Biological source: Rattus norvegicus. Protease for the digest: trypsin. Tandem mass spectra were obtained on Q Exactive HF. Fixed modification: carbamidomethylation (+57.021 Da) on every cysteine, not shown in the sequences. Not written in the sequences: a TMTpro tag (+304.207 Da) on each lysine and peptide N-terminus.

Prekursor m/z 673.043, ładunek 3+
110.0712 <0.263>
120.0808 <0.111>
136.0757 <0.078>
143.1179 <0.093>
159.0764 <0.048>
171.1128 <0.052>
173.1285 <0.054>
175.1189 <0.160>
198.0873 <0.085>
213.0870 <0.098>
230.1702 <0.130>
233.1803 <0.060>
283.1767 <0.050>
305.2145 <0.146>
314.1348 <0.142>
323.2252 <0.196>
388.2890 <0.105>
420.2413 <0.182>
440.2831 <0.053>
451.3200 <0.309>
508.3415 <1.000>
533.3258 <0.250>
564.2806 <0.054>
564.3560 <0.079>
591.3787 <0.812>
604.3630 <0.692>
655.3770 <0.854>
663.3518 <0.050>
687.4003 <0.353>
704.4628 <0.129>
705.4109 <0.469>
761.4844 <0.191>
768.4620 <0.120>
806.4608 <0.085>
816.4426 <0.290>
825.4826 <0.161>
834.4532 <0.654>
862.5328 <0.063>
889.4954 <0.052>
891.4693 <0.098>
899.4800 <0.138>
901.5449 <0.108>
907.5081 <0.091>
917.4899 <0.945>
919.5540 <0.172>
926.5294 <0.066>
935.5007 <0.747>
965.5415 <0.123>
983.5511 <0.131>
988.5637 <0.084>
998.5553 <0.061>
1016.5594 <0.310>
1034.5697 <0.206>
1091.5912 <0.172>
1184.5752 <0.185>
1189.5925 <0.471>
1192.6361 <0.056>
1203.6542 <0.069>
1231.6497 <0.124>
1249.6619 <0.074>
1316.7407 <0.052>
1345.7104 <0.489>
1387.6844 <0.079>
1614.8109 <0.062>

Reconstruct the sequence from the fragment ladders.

A neutral mass of 2016.107 Da follows from the precursor at m/z 673.043 with charge 3+.

y series, C-terminal end first, starting from the mass of water plus a proton (19.018):
y1 451.3200: +432.3022 = K(+304.21)
y2 508.3415: +57.0215 = G
y3 655.3770: +147.0355 = M(+15.99)
y4 768.4620: +113.0850 = L/I
y5 825.4826: +57.0206 = G
y6 926.5294: +101.0468 = T
y7 983.5511: +57.0217 = G
From the final y ion to the whole peptide (MH+): 1033.56 = an unresolved gap

Here is the b series, read from the N-terminus and starting from a proton (1.007):
b1 420.2413: +419.2340 = D with the terminal +304.21
b2 533.3258: +113.0845 = L/I
b3 604.3630: +71.0372 = A
b4 705.4109: +101.0479 = T
b5 834.4532: +129.0423 = E
b6 935.5007: +101.0475 = T
b7 1034.5697: +99.0690 = V
b8 1091.5912: +57.0215 = G
b9 1192.6361: +101.0449 = T
b10 1249.6619: +57.0258 = G

The peptide assignment is DIATETVGTGIM(ox)GK, for which the calculated mass is 2016.106 Da. Caveat: nothing in these steps tells L from I.

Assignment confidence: 99%
Labelled peaks:
451.3200 → y1
508.3415 → y2
655.3770 → y3
768.4620 → y4
825.4826 → y5
926.5294 → y6
983.5511 → y7
420.2413 → b1
533.3258 → b2
604.3630 → b3
705.4109 → b4
834.4532 → b5
935.5007 → b6
1034.5697 → b7
1091.5912 → b8
1192.6361 → b9
1249.6619 → b10
591.3787 → y3-64
704.4628 → y4-64
761.4844 → y5-64
862.5328 → y6-64
919.5540 → y7-64
965.5415 → y7-18
687.4003 → b4-18
816.4426 → b5-18
917.4899 → b6-18
1016.5594 → b7-18
1231.6497 → b10-18
806.4608 → a5
907.5081 → a6
143.1179 → int(GI-28)
159.0764 → int(GT)
171.1128 → int(GI)
305.2145 → cleaved tag